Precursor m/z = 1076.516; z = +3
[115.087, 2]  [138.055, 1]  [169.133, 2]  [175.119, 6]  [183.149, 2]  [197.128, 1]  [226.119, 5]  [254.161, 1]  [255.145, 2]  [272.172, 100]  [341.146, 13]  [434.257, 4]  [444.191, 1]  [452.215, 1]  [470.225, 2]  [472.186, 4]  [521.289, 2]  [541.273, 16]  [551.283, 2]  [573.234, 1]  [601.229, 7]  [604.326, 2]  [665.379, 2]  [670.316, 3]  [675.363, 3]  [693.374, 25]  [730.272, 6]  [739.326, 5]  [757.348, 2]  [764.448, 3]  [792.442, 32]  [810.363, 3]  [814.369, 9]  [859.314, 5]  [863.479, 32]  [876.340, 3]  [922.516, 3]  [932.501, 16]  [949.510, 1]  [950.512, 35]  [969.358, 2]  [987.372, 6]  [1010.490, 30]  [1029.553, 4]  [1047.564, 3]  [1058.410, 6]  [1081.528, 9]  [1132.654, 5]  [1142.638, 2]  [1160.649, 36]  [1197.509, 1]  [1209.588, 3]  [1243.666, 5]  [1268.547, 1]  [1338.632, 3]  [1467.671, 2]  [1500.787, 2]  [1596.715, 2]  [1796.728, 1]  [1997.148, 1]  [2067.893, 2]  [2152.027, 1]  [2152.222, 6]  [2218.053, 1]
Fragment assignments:
  169.13 int. PV-CO
  175.12 y(1)
  197.13 int. PV
  226.12 int. PQ
  254.16 y(2)-H2O
  255.15 y(2)-NH3
  272.17 y(2)
  341.15 int. PQD
  434.26 b(1)
  470.23 int. PVGSE
  472.19 int. PQDM
  521.29 b(2)
  541.27 y(5)
  551.28 int. PLPQD
  601.23 int. PQDME
  604.33 b(3)-H2O
  665.38 a(4)
  670.32 y(6)
  675.36 b(4)-H2O
  693.37 b(4)
  730.27 int. PQDMEE
  757.35 y(7)
  764.45 a(5)
  792.44 b(5)
  814.37 y(8)
  863.48 b(6)
  922.52 a(7)
  932.50 b(7)-H2O
  950.51 b(7)
  1010.49 y(10)
  1029.55 b(8)-H2O
  1047.56 b(8)
  1081.53 y(11)
  1132.65 a(9)
  1142.64 b(9)-H2O
  1160.65 b(9)
  1209.59 y(12)
  1338.63 y(13)
  1467.67 y(14)
  1500.79 b(12)
  1596.72 y(15)
  2067.89 y(19)
  2218.05 b(18)
Best candidate: [+304.2071]-ESTAVASPLPQDMEEEQAPVGSEPGDPR
Confidence in the match: very strong
Elemental formula: C129[13C]7H216N34[15N]2O52S
Calculated monoisotopic mass: 3226.5261 Da
Backbone bonds with an ion: 21 of 27
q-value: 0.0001
Neutral mass: 3226.526 Da
Order not shown by the fragments: T3-A4, P10-D12, P19-V20, P24-D26

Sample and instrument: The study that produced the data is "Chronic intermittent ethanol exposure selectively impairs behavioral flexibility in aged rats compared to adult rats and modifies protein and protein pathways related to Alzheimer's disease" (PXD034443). Sample species: Rattus norvegicus. The sample: material: hippocampus; time: aged (70 weeks old at start); tmt mix: ethanol gavage and water gavage rats; fraction: 3. Proteolysis was carried out with trypsin. Note that the instrument was Q Exactive HF.